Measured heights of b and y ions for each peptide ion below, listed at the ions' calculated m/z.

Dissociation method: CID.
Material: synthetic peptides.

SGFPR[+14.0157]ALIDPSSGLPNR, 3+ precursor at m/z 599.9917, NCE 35
292.129 | 60 "b3+"; 372.214 | 30 "b7++";
386.215 | 460 "y3+"; 414.222 | 999 "y8++";
428.756 | 100 "b8++"; 471.736 | 300 "y9++";
486.269 | 330 "b9++"; 499.299 | 100 "y4+";
528.278 | 30 "y10++"; 534.795 | 100 "b10++";
556.320 | 350 "y5+"; 559.299 | 20 "b5+";
578.311 | 210 "b11++"; 584.820 | 30 "y11++";
621.828 | 200 "b12++"; 643.352 | 250 "y6+";
650.338 | 130 "b13++"; 706.880 | 500 "b14++";
730.384 | 100 "y7+"; 743.420 | 70 "b7+";
753.923 | 240 "y14++"; 755.407 | 20 "b15++";
812.428 | 30 "b16++"; 827.437 | 270 "y8+";
856.504 | 220 "b8+"; 942.464 | 90 "y9+";
971.531 | 559 "b9+"; 1055.548 | 10 "y10+"

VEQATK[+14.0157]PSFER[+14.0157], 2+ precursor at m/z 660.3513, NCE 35
189.135 | 50 "y1+"; 229.118 | 30 "b2+";
318.177 | 30 "y2+"; 357.177 | 100 "b3+";
384.716 | 20 "b7++"; 396.224 | 20 "y6++";
428.214 | 70 "b4+"; 446.748 | 50 "y7++";
465.246 | 20 "y3+"; 482.267 | 90 "y8++";
501.766 | 60 "b9++"; 529.262 | 80 "b5+";
546.296 | 999 "y9++"; 552.278 | 40 "y4+";
610.817 | 210 "y10++"; 649.330 | 759 "y5+";
671.372 | 10 "b6+"; 791.441 | 190 "y6+";
892.489 | 220 "y7+"; 963.526 | 150 "y8+";
1002.525 | 20 "b9+"; 1091.584 | 50 "y9+";
1131.568 | 180 "b10+"

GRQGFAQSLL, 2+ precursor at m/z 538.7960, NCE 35
214.130 | 20 "b2+"; 245.186 | 50 "y2+";
332.218 | 50 "y3+"; 342.188 | 20 "b3+";
399.210 | 20 "b4+"; 416.707 | 40 "b8++";
460.277 | 40 "y4+"; 473.249 | 999 "b9++";
510.285 | 40 "y9++"; 531.314 | 20 "y5+";
546.278 | 70 "b5+"; 617.315 | 80 "b6+";
678.382 | 10 "y6+"; 735.404 | 10 "y7+";
745.374 | 180 "b7+"; 832.406 | 100 "b8+";
863.462 | 20 "y8+"; 945.490 | 30 "b9+"

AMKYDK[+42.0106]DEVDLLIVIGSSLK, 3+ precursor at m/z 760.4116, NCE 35
260.197 | 40 "y2+"; 302.687 | 20 "y6++";
331.180 | 20 "b3+"; 347.229 | 150 "y3+";
408.763 | 10 "y8++"; 434.261 | 579 "y4+";
491.282 | 869 "y5+"; 512.226 | 10 "b8++";
561.760 | 40 "b9++"; 579.361 | 10 "y11++";
604.366 | 519 "y6+"; 609.270 | 30 "b5+";
619.274 | 70 "b10++"; 628.895 | 50 "y12++";
675.816 | 290 "b11++"; 693.416 | 80 "y13++";
703.435 | 619 "y7+"; 732.358 | 450 "b12++";
750.930 | 50 "y14++"; 779.376 | 110 "b6+";
788.900 | 500 "b13++"; 816.519 | 599 "y8+";
835.982 | 20 "y15++"; 838.434 | 999 "b14++";
893.496 | 10 "y16++"; 894.403 | 50 "b7+";
894.976 | 919 "b15++"; 923.487 | 869 "b16++";
929.603 | 200 "y9+"; 967.003 | 380 "b17++";
975.028 | 20 "y17++"; 1010.519 | 100 "b18++";
1023.445 | 50 "b8+"; 1039.075 | 40 "y18++";
1042.687 | 30 "y10+"; 1067.061 | 60 "b19++";
1104.595 | 10 "y19++"; 1122.514 | 40 "b9+";
1157.714 | 60 "y11+"; 1237.541 | 20 "b10+";
1350.625 | 30 "b11+"; 1463.709 | 20 "b12+"

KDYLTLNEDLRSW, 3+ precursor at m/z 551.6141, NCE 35
205.097 | 173 "y1+"; 244.129 | 19 "b2+";
292.129 | 77 "y2+"; 403.196 | 115 "y6++";
424.729 | 38 "b7++"; 448.230 | 135 "y3+";
460.217 | 999 "y7++"; 489.251 | 192 "b8++";
516.759 | 135 "y8++"; 520.277 | 96 "b4+";
561.314 | 135 "y4+"; 567.283 | 58 "y9++";
603.306 | 96 "b10++"; 621.324 | 115 "b5+";
623.825 | 19 "y10++"; 676.341 | 211 "y5+";
681.357 | 211 "b11++"; 705.357 | 19 "y11++";
724.873 | 442 "b12++"; 734.408 | 403 "b6+";
762.870 | 38 "y12++"; 805.384 | 77 "y6+";
848.451 | 38 "b7+"; 919.427 | 154 "y7+"

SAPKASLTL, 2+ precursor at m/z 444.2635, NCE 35
132.102 | 20 "y1+"; 159.076 | 70 "b2+";
233.150 | 50 "y2+"; 365.229 | 999 "y7++";
378.716 | 80 "b8++"; 542.293 | 10 "b6+";
655.377 | 60 "b7+"; 729.451 | 280 "y7+";
756.425 | 140 "b8+"

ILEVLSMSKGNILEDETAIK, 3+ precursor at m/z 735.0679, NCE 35
227.175 | 60 "b2+"; 260.197 | 30 "y2+";
331.234 | 30 "y3+"; 356.218 | 100 "b3+";
403.201 | 30 "y7++"; 432.282 | 50 "y4+";
455.286 | 130 "b4+"; 459.743 | 100 "y8++";
501.289 | 40 "b9++"; 516.285 | 60 "y9++";
529.799 | 20 "b10++"; 561.324 | 120 "y5+";
568.370 | 150 "b5+"; 573.306 | 50 "y10++";
586.821 | 260 "b11++"; 601.817 | 50 "y11++";
643.363 | 549 "b12++"; 655.403 | 170 "b6+";
665.864 | 110 "y12++"; 676.351 | 190 "y6+";
699.905 | 400 "b13++"; 709.380 | 300 "y13++";
764.426 | 120 "b14++"; 774.901 | 180 "y14++";
786.443 | 90 "b7+"; 805.394 | 509 "y7+";
818.417 | 599 "y15++"; 821.940 | 120 "b15++";
873.475 | 210 "b8+"; 874.959 | 619 "y16++";
886.461 | 140 "b16++"; 918.478 | 569 "y8+";
924.493 | 430 "y17++"; 936.985 | 80 "b17++";
972.503 | 170 "b18++"; 989.014 | 999 "y18++";
1001.570 | 589 "b9+"; 1029.045 | 200 "b19++";
1031.562 | 60 "y9+"; 1045.556 | 90 "y19++";
1058.591 | 40 "b10+"; 1145.605 | 30 "y10+";
1172.634 | 160 "b11+"; 1202.626 | 10 "y11+";
1285.718 | 80 "b12+"

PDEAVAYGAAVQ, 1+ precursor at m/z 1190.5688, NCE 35
342.130 | 10 "b3+"; 413.167 | 50 "b4+";
512.235 | 80 "b5+"; 583.272 | 90 "b6+";
608.304 | 80 "y6+"; 679.341 | 70 "y7+";
746.336 | 180 "b7+"; 778.409 | 10 "y8+";
803.357 | 70 "b8+"; 874.394 | 260 "b9+";
945.431 | 709 "b10+"; 1044.500 | 999 "b11+"

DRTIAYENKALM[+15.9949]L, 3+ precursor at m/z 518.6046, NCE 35
272.135 | 20 "b2+"; 279.137 | 80 "y2+";
353.202 | 10 "y6++"; 360.687 | 40 "b6++";
392.221 | 20 "y3+"; 417.723 | 20 "y7++";
425.209 | 110 "b7++"; 463.258 | 70 "y4+";
482.230 | 30 "b8++"; 486.267 | 50 "b4+";
499.255 | 70 "y8++"; 534.773 | 20 "y9++";
546.278 | 80 "b9++"; 557.304 | 80 "b5+";
581.796 | 50 "b10++"; 591.353 | 20 "y5+";
638.338 | 390 "b11++"; 705.396 | 90 "y6+";
711.856 | 999 "b12++"; 720.367 | 70 "b6+";
834.439 | 30 "y7+"; 849.410 | 20 "b7+"

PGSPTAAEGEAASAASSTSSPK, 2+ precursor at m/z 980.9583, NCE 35
331.198 | 40 "y3+"; 339.166 | 20 "b4+";
418.230 | 30 "y4+"; 440.214 | 10 "b5+";
511.251 | 20 "b6+"; 519.277 | 60 "y5+";
532.765 | 220 "y12++"; 582.288 | 20 "b7+";
606.309 | 130 "y6+"; 693.341 | 539 "y7+";
711.331 | 120 "b8+"; 725.836 | 10 "y16++";
761.355 | 10 "y17++"; 764.378 | 320 "y8+";
811.879 | 40 "y18++"; 835.416 | 310 "y9+";
860.405 | 160 "y19++"; 897.395 | 80 "b10+";
903.921 | 50 "y20++"; 922.448 | 639 "y10+";
932.432 | 100 "y21++"; 968.432 | 20 "b11+";
993.485 | 420 "y11+"; 1039.469 | 50 "b12+";
1064.522 | 529 "y12+"; 1126.501 | 30 "b13+";
1193.564 | 190 "y13+"; 1197.538 | 20 "b14+";
1250.586 | 999 "y14+"; 1268.575 | 50 "b15+";
1355.607 | 10 "b16+"; 1379.629 | 150 "y15+";
1450.666 | 120 "y16+"; 1521.703 | 30 "y17+";
1717.751 | 20 "b20+"